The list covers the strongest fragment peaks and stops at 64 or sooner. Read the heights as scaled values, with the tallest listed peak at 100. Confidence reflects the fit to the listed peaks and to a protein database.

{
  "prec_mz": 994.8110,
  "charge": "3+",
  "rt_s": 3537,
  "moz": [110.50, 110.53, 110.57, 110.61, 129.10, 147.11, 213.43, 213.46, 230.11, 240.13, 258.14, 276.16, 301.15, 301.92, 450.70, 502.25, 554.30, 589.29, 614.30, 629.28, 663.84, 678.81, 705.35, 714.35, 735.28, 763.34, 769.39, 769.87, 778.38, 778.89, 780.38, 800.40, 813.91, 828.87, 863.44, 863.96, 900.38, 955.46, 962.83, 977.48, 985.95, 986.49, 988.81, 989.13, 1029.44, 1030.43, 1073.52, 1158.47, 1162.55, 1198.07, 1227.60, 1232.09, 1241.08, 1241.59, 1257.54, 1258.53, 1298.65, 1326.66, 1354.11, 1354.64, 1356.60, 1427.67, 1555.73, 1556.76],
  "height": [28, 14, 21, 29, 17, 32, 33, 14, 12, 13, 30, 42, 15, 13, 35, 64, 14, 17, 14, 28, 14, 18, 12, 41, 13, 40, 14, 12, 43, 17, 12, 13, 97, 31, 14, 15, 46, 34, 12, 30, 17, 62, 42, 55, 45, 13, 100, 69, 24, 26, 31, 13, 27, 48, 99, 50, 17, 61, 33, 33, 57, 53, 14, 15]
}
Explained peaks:
147.11: y1
276.16: y2
502.25: y4
589.29: y5
763.34: y7
900.38: y8
450.70: y8++
1029.44: y9
1158.47: y10
1257.54: y11
629.28: y11++
1356.60: y12
678.81: y12++
1427.67: y13
1555.73: y14
828.87: y15++
955.46: y18++
258.14: b3
800.40: b8
986.49: b10
1073.52: b11
1227.60: b13
614.30: b13++
1326.66: b14
663.84: b14++
714.35: b15++
778.38: b16++
813.91: b17++
863.44: b18++
977.48: b20++
1241.08: b25++
1354.11: b27++
129.10: y1-H2O
1354.64: y26-NH3++
240.13: b3-H2O
705.35: b15-H2O++
769.39: b16-H2O++
769.87: b16-NH3++
1232.09: b25-H2O++
988.81: precursor-H2O+++
989.13: precursor-NH3+++
230.11: internal TQ
301.15: internal TQA
1241.59: b25++ iso1
Possible peptides: {"VSAEGEARSVSPGVTQAVVEEHCASPEEK": "99%"}
Formula: C123H200N36O48S
Calculated mass: 2981.4036 Da
Matched intensity: 80%
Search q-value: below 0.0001
Species: Mus musculus
Neutral mass: 2981.411 Da

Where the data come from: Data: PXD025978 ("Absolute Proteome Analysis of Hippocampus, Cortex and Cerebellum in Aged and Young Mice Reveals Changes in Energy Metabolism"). Species: Mus musculus. Sample conditions: strain: C57BL/10J; extract: SDS lysate, MED FASP LysC and trypsin digest. enzyme=trypsin. Instrument: Q Exactive HF (fragmentation by HCD).